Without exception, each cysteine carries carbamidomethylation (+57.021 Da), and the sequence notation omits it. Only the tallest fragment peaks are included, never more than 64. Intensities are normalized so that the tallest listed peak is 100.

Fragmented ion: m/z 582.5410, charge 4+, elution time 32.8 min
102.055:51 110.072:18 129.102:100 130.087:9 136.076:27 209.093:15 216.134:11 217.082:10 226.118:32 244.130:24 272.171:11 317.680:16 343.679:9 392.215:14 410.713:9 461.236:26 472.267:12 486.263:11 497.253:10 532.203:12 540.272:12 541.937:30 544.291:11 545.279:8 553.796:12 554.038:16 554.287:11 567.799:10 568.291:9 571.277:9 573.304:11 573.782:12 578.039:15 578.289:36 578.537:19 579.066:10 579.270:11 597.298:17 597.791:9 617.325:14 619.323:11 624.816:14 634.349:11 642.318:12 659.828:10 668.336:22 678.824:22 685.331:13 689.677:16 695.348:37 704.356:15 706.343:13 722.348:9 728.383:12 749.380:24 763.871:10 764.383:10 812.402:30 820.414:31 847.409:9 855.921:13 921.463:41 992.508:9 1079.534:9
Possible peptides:
  DKSASKSPGIYNSATADNKTGSK - high, 99%
Calculated mass: 2326.1401 Da
Mass error: -2.2 ppm
Explained intensity: 67%
Backbone bonds with an ion: 13 of 22
Residues whose order the peaks leave open: D1-K2, S3-K6, G9-I10, N18-K19, T20-K23
Interpreted peaks:
- y4, 392.215
- y6, 634.349
- y6²⁺, 317.680
- y7, 749.380
- y8, 820.414
- y8²⁺, 410.713
- y9, 921.463
- y9²⁺, 461.236
- y10, 992.508
- y11, 1079.534
- y11²⁺, 540.272
- y12²⁺, 597.298
- y13²⁺, 678.824
- y15²⁺, 763.871
- y16²⁺, 812.402
- y16³⁺, 541.937
- y17²⁺, 855.921
- y21³⁺, 695.348
- b2, 244.130
- b6, 617.325
- b7, 704.356
- b10²⁺, 486.263
- b11²⁺, 567.799
- b12²⁺, 624.816
- b13²⁺, 668.336
- b17²⁺, 847.409
- y1-H2O, 129.102
- y1-NH3, 130.087
- b2-H2O, 226.118
- b7-H2O²⁺, 343.679
- b13-NH3²⁺, 659.828
- a2, 216.134
- p-H2O⁴⁺, 578.039
- p-NH3⁴⁺, 578.289
- immonium Y, 136.076
- p-NH3⁴⁺+i, 578.537

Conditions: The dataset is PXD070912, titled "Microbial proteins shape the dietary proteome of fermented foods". Sample details: material: tempeh; extract: SDS lysate, S-Trap tryptic peptides. Cleaved with trypsin. MS/MS on Orbitrap Exploris 480, fragmentation by HCD.